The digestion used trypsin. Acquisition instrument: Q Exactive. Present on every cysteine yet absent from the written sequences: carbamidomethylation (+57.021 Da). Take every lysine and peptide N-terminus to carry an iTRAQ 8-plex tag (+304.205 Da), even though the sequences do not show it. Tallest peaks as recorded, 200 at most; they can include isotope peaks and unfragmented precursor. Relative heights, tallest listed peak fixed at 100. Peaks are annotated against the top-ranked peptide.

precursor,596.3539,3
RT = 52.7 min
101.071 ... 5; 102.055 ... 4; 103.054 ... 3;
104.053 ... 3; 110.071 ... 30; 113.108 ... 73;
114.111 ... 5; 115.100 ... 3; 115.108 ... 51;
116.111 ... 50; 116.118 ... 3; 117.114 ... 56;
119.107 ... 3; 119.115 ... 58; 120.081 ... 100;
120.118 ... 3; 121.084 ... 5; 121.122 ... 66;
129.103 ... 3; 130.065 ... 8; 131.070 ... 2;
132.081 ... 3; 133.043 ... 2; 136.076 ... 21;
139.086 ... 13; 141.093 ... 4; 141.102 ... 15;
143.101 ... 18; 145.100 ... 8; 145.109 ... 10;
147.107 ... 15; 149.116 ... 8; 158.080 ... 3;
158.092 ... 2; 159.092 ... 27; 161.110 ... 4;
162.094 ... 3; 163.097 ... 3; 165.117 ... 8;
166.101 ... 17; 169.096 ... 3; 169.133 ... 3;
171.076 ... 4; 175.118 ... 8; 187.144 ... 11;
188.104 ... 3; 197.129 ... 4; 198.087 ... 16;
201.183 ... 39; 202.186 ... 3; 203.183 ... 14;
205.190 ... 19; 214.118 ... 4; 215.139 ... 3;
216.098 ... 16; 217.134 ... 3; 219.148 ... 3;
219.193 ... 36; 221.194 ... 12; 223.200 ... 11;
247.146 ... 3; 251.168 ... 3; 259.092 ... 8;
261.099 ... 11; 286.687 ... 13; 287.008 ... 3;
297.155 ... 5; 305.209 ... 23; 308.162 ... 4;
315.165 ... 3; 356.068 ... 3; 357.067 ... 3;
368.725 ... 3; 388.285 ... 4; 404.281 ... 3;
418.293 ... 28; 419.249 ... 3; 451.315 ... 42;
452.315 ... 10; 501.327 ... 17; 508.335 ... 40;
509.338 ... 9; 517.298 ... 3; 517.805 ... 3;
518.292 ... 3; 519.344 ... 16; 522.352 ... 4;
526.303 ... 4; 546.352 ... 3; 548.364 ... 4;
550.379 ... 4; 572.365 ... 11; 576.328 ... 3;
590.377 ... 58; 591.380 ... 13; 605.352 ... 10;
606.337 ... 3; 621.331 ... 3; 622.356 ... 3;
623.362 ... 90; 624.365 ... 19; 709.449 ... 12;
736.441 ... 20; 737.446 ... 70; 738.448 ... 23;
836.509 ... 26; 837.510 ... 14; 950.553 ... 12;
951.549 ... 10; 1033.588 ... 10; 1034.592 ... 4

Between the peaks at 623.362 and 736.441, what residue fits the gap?
Peak-to-peak difference 113.079; matches leucine or isoleucine (L/I), residue mass 113.084.

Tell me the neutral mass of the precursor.
That works out to 1786.040 Da: (m/z − 1.00728) × 3.

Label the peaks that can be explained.
y1 = 451.32; y2 = 508.34; y3 = 623.36; y4 = 736.44; y4^2+ = 368.73; y5^2+ = 419.25; b1 = 418.29; b2 = 519.34; b3 = 590.38; b4 = 737.45; b5 = 836.51; b6 = 950.55; y3-18 = 605.35; y3-17 = 606.34; b2-18 = 501.33; b3-18 = 572.37; b7-18 = 1033.59; a4 = 709.45; int(TL-28) = 187.14; int(NT-18) = 198.09; int(VN) = 214.12; int(TL) = 215.14; int(NT) = 216.10; int(VNT-18) = 297.16; int(VNT) = 315.17; whole tag = 305.21; tag reporter = 113.11; tag reporter = 114.11; tag reporter = 115.11; tag reporter = 116.11; tag reporter = 116.12; tag reporter = 117.11; tag reporter = 119.11; tag reporter = 119.12; tag reporter = 120.12; tag reporter = 121.12; y1 M+1 = 452.32; y2 M+1 = 509.34; b3 M+1 = 591.38; y3 M+1 = 624.37; b4 M+1 = 738.45; b5 M+1 = 837.51; b6 M+1 = 951.55; b7-18 M+1 = 1034.59

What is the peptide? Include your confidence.
LTAFVNTLN[Deamidated]GK - high

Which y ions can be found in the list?
y1, y2, y3, y4 and y5.